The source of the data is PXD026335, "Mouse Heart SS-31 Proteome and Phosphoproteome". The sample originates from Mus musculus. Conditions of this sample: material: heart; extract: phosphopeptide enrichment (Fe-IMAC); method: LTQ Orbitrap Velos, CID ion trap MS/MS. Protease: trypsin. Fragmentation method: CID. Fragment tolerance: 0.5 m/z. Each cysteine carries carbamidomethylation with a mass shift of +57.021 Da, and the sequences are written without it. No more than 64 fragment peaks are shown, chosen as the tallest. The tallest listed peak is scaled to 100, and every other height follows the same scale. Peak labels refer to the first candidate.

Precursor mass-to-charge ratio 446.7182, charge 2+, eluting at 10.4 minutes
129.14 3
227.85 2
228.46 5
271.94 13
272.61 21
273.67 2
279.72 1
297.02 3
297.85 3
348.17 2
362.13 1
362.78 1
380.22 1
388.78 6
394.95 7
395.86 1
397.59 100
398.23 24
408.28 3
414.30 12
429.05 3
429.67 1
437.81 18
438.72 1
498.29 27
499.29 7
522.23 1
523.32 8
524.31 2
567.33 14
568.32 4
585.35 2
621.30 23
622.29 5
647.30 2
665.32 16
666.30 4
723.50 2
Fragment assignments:
397.59	precursor-H3PO4^2
498.29	y4
621.30	b5
437.81	precursor-H2O^2
665.32	y5
567.33	y5-H3PO4
271.94	y2
523.32	b5-H3PO4
499.29	y4 13C
622.29	b5 13C
568.32	y5-H3PO4 13C
666.30	y5 13C
297.02	b3-H3PO4
348.17	y6-H3PO4^2
524.31	b5-H3PO4 13C
Shortlist:
1. VKS[Phospho]PEPR	good
Modifications: phosphorylation on S3
Chemical formula: C35H62N11O14P
Calculated mass: 891.4215 Da
Error: +0.4 ppm
Cleavages seen: 3 of 6
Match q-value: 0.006
Source protein: Titin (Ttn, A2ASS6)
Observed mass: 891.422 Da
Stretches of unproven order: V1-K2, P4-E5, P6-R7